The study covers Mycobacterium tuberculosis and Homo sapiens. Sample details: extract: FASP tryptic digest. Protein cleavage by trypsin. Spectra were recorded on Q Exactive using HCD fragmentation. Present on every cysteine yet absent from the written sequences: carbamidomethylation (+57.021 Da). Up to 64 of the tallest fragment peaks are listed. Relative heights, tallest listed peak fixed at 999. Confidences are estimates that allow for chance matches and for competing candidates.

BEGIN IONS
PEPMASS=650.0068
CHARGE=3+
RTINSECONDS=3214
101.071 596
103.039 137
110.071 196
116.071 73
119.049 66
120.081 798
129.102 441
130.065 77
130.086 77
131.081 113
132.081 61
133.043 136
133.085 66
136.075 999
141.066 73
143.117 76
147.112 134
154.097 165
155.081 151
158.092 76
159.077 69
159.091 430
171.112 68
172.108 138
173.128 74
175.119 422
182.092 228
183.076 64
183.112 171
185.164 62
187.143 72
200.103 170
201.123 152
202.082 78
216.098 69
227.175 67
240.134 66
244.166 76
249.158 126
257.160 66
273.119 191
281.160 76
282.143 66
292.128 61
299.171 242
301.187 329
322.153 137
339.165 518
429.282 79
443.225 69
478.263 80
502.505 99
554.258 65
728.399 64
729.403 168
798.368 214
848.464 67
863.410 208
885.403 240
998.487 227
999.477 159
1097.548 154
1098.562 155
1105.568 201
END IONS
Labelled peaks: 147.112 y(1), 301.187 y(3), 429.282 y(4), 848.464 y(7), 1105.568 y(9), 216.098 b(2), 443.225 b(4), 129.102 y(1)-H2O, 130.086 y(1)-NH3, 101.071 a(1), 136.075 immonium Y, 159.091 immonium W
Likeliest peptide: QSINTWLAWYQQKPGK - 0.80
Measured neutral mass: 1946.999 Da